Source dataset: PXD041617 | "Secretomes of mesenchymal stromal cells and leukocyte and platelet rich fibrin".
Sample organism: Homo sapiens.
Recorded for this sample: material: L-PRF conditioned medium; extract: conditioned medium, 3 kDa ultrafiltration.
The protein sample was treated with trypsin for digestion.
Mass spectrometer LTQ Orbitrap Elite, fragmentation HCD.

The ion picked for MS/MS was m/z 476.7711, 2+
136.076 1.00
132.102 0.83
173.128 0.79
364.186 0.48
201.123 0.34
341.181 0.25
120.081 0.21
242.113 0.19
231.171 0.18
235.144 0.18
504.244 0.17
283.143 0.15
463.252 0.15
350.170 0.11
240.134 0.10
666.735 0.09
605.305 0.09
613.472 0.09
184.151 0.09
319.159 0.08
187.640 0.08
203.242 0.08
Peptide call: SLYVSATVI
Est. probability: 0.50
Close rivals: SIYVSATVI (0.50)
The sequence fits with Ile and with Leu.
Neutral mass: 951.528 Da
Annotation (best match):
132.102,y1
136.076,immonium Y
173.128,a2
201.123,b2
231.171,y2
350.170,YVS internal
364.186,b3
463.252,b4